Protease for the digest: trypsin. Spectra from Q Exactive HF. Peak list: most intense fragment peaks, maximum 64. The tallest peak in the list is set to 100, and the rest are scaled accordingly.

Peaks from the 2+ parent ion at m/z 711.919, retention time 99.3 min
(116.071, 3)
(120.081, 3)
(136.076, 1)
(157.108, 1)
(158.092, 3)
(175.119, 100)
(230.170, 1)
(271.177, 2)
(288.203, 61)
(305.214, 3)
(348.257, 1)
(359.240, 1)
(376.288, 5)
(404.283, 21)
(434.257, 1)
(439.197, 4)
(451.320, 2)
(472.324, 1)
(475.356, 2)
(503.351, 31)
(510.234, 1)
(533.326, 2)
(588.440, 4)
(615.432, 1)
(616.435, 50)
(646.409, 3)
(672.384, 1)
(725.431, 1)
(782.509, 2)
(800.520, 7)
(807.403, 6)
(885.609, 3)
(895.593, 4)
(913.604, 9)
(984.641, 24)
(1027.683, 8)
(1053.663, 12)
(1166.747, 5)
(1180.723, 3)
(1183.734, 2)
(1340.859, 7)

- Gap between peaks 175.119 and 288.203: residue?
  Observed difference: 113.084. Matching residue: leucine or isoleucine (L/I). Residue mass: 113.084.

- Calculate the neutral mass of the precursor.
  The neutral mass is 1421.823 Da, from (m/z − 1.00728) × 2.

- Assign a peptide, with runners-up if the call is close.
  {"(+304.21)-VVLPSLAC(+47.98)LR": "highly likely, 90%"}

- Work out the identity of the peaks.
  157.108 y1-H2O
158.092 y1-NH3
175.119 y1
271.177 y2-NH3
288.203 y2
305.214 whole tag
376.288 a1
404.283 b1
439.197 y3
475.356 a2
503.351 b2
510.234 y4
588.440 a3
616.435 b3
782.509 b5-H2O
800.520 b5
807.403 y7
885.609 a6
895.593 b6-H2O
913.604 b6
984.641 b7